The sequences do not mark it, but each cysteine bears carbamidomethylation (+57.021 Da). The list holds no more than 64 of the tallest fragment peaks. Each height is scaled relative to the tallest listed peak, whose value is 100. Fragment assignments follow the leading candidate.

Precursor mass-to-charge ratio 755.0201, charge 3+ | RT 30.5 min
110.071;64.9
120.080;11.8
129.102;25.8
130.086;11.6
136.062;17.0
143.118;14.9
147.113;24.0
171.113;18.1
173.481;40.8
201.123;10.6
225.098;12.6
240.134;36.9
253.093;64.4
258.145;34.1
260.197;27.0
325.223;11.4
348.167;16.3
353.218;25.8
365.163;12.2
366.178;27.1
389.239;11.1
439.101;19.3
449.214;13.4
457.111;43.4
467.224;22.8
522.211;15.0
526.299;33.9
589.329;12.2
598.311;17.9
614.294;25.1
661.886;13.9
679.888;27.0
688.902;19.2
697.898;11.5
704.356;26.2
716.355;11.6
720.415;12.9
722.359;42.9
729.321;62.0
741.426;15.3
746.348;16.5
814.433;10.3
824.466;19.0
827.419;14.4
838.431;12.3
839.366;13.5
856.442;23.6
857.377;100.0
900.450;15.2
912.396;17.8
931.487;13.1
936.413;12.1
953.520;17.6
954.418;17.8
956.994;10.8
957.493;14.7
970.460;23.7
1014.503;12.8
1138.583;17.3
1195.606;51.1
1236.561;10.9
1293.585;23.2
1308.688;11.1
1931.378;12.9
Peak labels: y1+ (147.11) | y2+ (260.20) | y3+ (389.24) | y4+ (526.30) | y6+ (741.43) | y10+ (1236.56) | y11+ (1293.59) | b2+ (253.09) | b3+ (366.18) | b4+ (467.22) | b5+ (614.29) | b6+ (729.32) | b6++ (365.16) | b7+ (857.38) | b8+ (970.46) | y1-H2O+ (129.10) | y1-NH3+ (130.09) | y7-H3PO4+ (824.47) | y10-H3PO4+ (1138.58) | y11-H3PO4+ (1195.61) | y11-H3PO4++ (598.31) | y12-H3PO4+ (1308.69) | y16-H3PO4++ (900.45) | y17-H3PO4++ (956.99) | y18-H3PO4++ (1014.50) | b3-H2O+ (348.17) | b4-H2O+ (449.21) | b7-H2O+ (839.37) | a2+ (225.10) | parent-H3PO4+++ (722.36) | int(IG-CO) (143.12) | int(IG) (171.11) | imm H (110.07) | imm F (120.08) | y17-H3PO4++ isotope (957.49)
Peptide candidates:
#1 HDITFDQIGGQET[Phospho]SKHELK [probable, 90%]
#2 HDITFDQIGGQETS[Phospho]KHELK [unlikely, 10%]
Positional isomers that this scan does not fully resolve.
Modifications: phosphorylation on T13
Molecular formula: C94H148N27O36P
Calculated mass: 2262.0318 Da
Precursor error: +2.9 ppm
Explained intensity: 62%
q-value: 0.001
Organism: Alicyclobacillus acidoterrestris
Observed mass: 2262.038 Da
Stretches of unproven order: H1-D2, G10-T13, S14-K15

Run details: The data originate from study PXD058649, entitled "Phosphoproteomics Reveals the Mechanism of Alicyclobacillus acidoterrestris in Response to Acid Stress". Species sampled: Alicyclobacillus acidoterrestris. The sample: material: cells; medium: AAM medium. Proteolytic enzyme: trypsin. The peptide ions were fragmented by HCD; the mass spectrometer was Q Exactive HF.